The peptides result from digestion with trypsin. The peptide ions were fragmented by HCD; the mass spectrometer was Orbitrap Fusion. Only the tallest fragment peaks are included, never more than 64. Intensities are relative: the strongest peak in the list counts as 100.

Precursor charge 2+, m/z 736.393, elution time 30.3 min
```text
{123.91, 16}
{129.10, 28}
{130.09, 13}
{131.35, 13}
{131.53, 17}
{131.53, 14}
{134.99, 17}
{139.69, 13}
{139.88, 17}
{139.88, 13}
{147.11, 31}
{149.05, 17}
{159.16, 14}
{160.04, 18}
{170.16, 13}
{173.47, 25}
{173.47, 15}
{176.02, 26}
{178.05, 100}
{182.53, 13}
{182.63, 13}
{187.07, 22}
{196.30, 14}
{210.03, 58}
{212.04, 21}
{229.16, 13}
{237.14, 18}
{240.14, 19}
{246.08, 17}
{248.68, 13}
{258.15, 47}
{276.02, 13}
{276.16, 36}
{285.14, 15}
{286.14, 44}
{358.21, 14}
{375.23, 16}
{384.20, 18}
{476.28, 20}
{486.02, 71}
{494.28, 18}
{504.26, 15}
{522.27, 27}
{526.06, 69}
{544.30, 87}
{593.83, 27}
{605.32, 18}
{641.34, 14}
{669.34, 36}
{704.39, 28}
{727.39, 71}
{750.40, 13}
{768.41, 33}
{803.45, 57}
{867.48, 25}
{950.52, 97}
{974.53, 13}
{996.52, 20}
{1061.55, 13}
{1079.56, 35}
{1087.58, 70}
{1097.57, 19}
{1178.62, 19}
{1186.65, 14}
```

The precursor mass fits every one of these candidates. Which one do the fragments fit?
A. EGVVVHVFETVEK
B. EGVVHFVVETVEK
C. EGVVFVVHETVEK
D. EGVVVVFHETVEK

Chosen: B (EGVVHFVVETVEK). b and y ions matched: 14 for A, 20 for B, 14 for C and 14 for D.

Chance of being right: 0.99
Marked peaks:
mz,ion
129.10,y(1)-H2O
130.09,y(1)-NH3
147.11,y(1)
187.07,b(2)
237.14,int(VH)
258.15,a(3)
276.16,y(2)
285.14,int(HF)
286.14,b(3)
375.23,y(3)
384.20,int(VHF)
476.28,y(4)
494.28,a(5)
504.26,b(5)-H2O
522.27,b(5)
544.30,y(9)++
593.83,y(10)++
605.32,y(5)
641.34,a(6)
669.34,b(6)
704.39,y(6)
727.39,precursor-H2O++
750.40,b(7)-H2O
768.41,b(7)
803.45,y(7)
867.48,b(8)
950.52,y(8)
996.52,b(9)
1079.56,b(10)-H2O
1087.58,y(9)
1097.57,b(10)
1178.62,b(11)-H2O
1186.65,y(10)